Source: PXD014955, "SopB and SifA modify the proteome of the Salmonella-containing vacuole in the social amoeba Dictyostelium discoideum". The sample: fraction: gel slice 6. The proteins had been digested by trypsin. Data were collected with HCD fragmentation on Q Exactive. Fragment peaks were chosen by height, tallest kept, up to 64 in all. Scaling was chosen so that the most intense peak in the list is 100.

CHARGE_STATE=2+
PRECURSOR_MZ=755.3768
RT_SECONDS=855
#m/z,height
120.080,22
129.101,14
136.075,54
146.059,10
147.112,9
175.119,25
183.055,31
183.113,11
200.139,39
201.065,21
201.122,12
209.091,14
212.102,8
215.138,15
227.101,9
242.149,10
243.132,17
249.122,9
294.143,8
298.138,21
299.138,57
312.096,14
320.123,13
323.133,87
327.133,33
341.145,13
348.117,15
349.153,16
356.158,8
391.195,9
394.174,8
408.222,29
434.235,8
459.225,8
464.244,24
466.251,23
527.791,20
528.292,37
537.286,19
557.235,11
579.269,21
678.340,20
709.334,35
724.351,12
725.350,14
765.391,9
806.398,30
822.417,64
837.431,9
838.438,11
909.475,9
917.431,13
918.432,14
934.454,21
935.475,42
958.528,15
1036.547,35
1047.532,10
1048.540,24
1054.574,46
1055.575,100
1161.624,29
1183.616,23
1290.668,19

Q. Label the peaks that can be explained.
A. {"822.417": "y7", "299.138": "a2", "136.075": "Imm-Y", "709.334": "y6", "1036.547": "y9", "327.133": "b2", "175.119": "y1", "466.251": "y4", "1183.616": "y10", "120.080": "Imm-F", "537.286": "y5", "341.145": "int D(cam)AP", "557.235": "b4-H2O"}

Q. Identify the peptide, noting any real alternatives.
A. YYFTIID(cam)APGHR
Estimated probability: 90%

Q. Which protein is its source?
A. Elongation factor 1-alpha (eef1a1, P0CT31, Dictyostelium discoideum), residues 85 to 96; number of other genes with the same peptide: 1.

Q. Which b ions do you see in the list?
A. b2.